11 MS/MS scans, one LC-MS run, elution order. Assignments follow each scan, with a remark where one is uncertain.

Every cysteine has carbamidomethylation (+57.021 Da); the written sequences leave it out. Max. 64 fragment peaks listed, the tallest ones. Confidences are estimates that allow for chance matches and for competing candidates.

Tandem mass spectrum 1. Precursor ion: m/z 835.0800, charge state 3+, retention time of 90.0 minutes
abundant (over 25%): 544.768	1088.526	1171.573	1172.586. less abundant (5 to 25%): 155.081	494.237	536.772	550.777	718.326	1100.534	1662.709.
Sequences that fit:
* VETHNHPTAIAPFPGASTGSGGEIR (60%)
Identified fragments:
m/z 1088.526: y12
m/z 544.768: y12^2
m/z 1172.586: b11 M+1
m/z 1171.573: b11
m/z 1100.534: b10
m/z 494.237: b9^2
m/z 550.777: b10^2
m/z 718.326: b6
m/z 155.081: internal PG

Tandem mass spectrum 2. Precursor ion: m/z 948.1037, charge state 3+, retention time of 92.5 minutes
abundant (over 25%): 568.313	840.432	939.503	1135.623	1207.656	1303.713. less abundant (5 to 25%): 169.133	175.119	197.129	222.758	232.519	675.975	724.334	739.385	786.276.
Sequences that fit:
* VGDGDSGPNTGGM(ox)GAYSPAPVVTAEVHQR (60%)
Identified fragments:
m/z 1135.623: y10
m/z 1303.713: y12
m/z 568.313: y10^2
m/z 840.432: y7
m/z 939.503: y8
m/z 197.129: internal PV
m/z 739.385: y6
m/z 169.133: internal PV-28
m/z 175.119: y1

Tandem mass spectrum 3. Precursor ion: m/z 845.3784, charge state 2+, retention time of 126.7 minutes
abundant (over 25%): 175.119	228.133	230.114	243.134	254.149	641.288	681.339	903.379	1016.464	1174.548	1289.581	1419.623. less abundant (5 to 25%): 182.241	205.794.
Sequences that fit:
* GTLEDGTLFDSSYER (90%)
Modifications: none; Formula: C72H108N18O29; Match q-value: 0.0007; Organism: Pseudomonas aeruginosa
Identified fragments:
m/z 641.288: y5
m/z 903.379: y7
m/z 254.149: b3-18
m/z 1174.548: y10
m/z 1289.581: y11
m/z 1016.464: y8
m/z 175.119: y1
m/z 243.134: internal LE

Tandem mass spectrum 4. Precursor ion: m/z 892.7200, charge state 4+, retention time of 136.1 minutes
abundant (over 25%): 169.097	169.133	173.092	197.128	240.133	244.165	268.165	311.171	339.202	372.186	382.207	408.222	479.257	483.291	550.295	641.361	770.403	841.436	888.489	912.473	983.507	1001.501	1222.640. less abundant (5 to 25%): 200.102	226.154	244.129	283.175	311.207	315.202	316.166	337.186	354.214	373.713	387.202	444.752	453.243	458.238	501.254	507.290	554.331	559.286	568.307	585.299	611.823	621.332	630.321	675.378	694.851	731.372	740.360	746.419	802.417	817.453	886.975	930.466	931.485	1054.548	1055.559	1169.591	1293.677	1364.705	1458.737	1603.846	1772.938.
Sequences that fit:
* TAAQPVYAQAPAFAAPVAAPAPAAAAPAAAAAESAPAAPK (99%)
Modifications: none; Formula: C162H251N43O48; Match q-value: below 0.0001; Organism: Pseudomonas aeruginosa
Identified fragments:
m/z 1222.640: y14
m/z 240.133: internal APA
m/z 244.165: y2
m/z 483.291: y5
m/z 169.097: internal AP
m/z 311.171: internal AAPA
m/z 268.165: internal APV
m/z 1001.501: b10
m/z 550.295: b6-18
m/z 382.207: internal PAAAA
m/z 339.202: internal AAPV
m/z 841.436: y9
m/z 372.186: b4
m/z 479.257: internal PAPAAA
m/z 983.507: y11
m/z 197.128: internal PV
m/z 912.473: y10
m/z 408.222: internal PAPAA
m/z 169.133: internal PV-28
m/z 641.361: y7
m/z 770.403: y8
m/z 173.092: b2
m/z 337.186: internal APAP
m/z 1458.737: b15
m/z 1169.591: b12
m/z 554.331: y6
m/z 630.321: internal PVYAQA
m/z 731.372: b7
m/z 453.243: internal PAAAAA
m/z 802.417: b8
m/z 930.466: b9
m/z 387.202: internal APAF
m/z 559.286: internal PVYAQ
m/z 507.290: internal PVAAPA
m/z 568.307: b6
m/z 1055.559: y25^2
m/z 458.238: internal PAFAA
m/z 316.166: internal PAF
m/z 1293.677: y15
m/z 1054.548: y12
m/z 1603.846: y19
m/z 1364.705: y16
m/z 200.102: internal AQ
m/z 244.129: b3
m/z 611.823: y14^2
m/z 315.202: y3
m/z 226.154: y2-18

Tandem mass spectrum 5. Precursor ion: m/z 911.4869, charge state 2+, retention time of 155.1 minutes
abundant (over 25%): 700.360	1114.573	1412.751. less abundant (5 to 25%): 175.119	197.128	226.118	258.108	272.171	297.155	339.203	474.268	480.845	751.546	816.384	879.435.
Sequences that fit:
* APQLGQLSVLDPEEGLR (90%)
Modifications: none; Formula: C79H132N22O27; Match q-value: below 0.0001; Organism: Pseudomonas aeruginosa
Identified fragments:
m/z 700.360: y6
m/z 1114.573: y10
m/z 1412.751: y13
m/z 226.118: internal PQ
m/z 297.155: b3
m/z 339.203: internal PQL
m/z 175.119: y1
m/z 474.268: y4

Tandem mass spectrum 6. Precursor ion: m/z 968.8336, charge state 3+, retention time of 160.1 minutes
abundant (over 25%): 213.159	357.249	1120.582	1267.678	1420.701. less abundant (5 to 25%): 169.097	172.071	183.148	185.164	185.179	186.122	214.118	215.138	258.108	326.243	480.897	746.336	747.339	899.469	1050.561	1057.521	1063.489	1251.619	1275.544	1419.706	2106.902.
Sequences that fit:
* VILVNSNPATIM(ox)TDPAMADATYIEPIK (60%)
Identified fragments:
m/z 213.159: b2
m/z 357.249: y3
m/z 1120.582: y10
m/z 185.164: a2
m/z 1419.706: y13
m/z 1251.619: y11
m/z 326.243: b3
m/z 258.108: internal ADA

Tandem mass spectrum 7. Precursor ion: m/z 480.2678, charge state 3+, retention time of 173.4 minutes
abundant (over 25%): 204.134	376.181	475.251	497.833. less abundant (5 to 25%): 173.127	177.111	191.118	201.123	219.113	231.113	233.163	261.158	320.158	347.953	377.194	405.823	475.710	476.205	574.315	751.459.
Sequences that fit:
* IFAFTALTVVGDGK (90%)
Modifications: none; Formula: C68H107N15O19; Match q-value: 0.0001; Organism: Pseudomonas aeruginosa
Identified fragments:
m/z 475.251: y5
m/z 204.134: y2
m/z 376.181: y4
m/z 233.163: a2
m/z 173.127: internal TV-28
m/z 574.315: y6
m/z 261.158: b2
m/z 219.113: internal FA
m/z 320.158: internal AFT
m/z 201.123: internal TV
m/z 191.118: internal FA-28

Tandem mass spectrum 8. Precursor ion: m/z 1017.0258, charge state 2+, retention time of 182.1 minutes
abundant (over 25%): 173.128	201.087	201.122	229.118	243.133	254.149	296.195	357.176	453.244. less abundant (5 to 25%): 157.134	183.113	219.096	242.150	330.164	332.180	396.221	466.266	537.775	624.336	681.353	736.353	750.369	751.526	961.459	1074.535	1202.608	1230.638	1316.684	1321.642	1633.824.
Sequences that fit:
* VTLSTTM(ox)GPGLQIDLASLEA (90%)
Modifications: oxidation on M7; Formula: C87H149N21O32S; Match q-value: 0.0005; Organism: Pseudomonas aeruginosa
Identified fragments:
m/z 201.122: b2
m/z 201.087: y2-18
m/z 173.128: a2
m/z 229.118: internal ID
m/z 296.195: b3-18
m/z 243.133: internal LE
m/z 357.176: internal QID
m/z 624.336: internal PGLQID
m/z 1202.608: b12
m/z 750.369: b7
m/z 219.096: y2
m/z 1074.535: b11
m/z 961.459: b10
m/z 396.221: internal PGLQ
m/z 183.113: b2-18
m/z 330.164: internal SLE
m/z 332.180: y3
m/z 242.150: internal LQ

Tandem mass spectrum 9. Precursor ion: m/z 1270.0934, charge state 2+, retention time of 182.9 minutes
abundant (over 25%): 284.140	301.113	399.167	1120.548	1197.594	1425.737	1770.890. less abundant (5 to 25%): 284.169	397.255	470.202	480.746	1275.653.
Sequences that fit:
* DGQPWDANMVLDDGGDLTEILHK (60%)
Identified fragments:
m/z 399.167: internal PWD
m/z 1425.737: y13
m/z 301.113: b3
m/z 1197.594: y11
m/z 284.169: y2
m/z 470.202: internal PWDA
m/z 397.255: y3

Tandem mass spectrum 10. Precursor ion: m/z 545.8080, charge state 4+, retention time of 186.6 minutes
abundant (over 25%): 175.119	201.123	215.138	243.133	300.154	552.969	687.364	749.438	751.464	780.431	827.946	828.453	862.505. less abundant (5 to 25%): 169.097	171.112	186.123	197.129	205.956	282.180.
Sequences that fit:
* LEGIIPALESSHALAEVFKR (90%)
Modifications: none; Formula: C99H162N26O29; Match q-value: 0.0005; Organism: Pseudomonas aeruginosa
Identified fragments:
m/z 215.138: a2
m/z 175.119: y1
m/z 243.133: b2
m/z 687.364: y12^2
m/z 300.154: b3
m/z 827.946: y15^2
m/z 862.505: y7
m/z 169.097: internal PA
m/z 282.180: internal IPA
m/z 171.112: internal GI

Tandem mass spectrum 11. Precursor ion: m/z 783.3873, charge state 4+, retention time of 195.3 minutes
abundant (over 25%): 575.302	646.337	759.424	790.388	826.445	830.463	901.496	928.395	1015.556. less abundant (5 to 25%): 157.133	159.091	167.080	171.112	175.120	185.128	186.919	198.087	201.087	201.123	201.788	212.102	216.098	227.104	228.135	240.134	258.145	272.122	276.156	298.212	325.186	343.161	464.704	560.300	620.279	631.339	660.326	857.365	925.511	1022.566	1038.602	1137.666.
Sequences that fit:
* GLNTAVGDEGGFAPNLSSNEDALAAIAEAVEK (60%)
Identified fragments:
m/z 646.337: y6
m/z 830.463: y8
m/z 759.424: y7
m/z 901.496: y9
m/z 575.302: y5
m/z 325.186: internal PNL
m/z 272.122: internal VGD
m/z 258.145: y2-18
m/z 171.112: b2
m/z 343.161: internal AVGD
m/z 276.156: y2
m/z 228.135: internal AVG

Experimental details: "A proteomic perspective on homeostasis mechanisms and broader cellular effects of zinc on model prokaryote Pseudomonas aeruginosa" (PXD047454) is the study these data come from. The sample comes from Pseudomonas aeruginosa PAO1. For digestion, trypsin was used. Acquired on Q Exactive.